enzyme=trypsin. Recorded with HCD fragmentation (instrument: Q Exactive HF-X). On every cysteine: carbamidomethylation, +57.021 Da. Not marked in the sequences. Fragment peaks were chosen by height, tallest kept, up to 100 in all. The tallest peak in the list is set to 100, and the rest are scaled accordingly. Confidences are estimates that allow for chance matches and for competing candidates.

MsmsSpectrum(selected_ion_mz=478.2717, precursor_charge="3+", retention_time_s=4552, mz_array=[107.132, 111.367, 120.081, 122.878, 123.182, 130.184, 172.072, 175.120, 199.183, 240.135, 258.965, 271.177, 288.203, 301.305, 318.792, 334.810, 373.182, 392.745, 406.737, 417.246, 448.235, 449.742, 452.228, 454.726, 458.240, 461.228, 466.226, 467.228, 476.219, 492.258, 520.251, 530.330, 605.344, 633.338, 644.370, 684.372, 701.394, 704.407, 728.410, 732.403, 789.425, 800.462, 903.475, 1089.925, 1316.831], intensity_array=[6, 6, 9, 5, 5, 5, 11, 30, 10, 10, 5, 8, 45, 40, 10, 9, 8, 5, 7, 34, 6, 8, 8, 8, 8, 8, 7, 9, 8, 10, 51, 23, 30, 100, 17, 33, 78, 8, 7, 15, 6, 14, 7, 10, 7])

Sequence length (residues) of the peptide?
Residues: 12.

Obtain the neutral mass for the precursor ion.
That works out to 1431.793 Da: (m/z − 1.00728) × 3.

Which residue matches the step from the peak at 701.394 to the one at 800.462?
Peak-to-peak difference 99.068; matches valine (V), residue mass 99.068.

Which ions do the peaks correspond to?
120.081 [imm F], 172.072 [internal GN], 175.120 [y(1)+], 271.177 [y(2)-NH3+], 288.203 [y(2)+], 373.182 [b(3)+], 417.246 [y(3)+], 492.258 [a(4)+], 520.251 [b(4)+], 530.330 [y(4)+], 605.344 [a(5)+], 633.338 [b(5)+], 644.370 [y(5)+], 684.372 [y(6)-NH3+], 701.394 [y(6)+], 704.407 [a(6)+], 732.403 [b(6)+], 789.425 [b(7)+], 800.462 [y(7)+], 903.475 [b(8)+]

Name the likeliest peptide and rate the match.
DRTFLVGNLEIR (99%)

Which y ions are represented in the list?
y1, y2, y3, y4, y5, y6 and y7.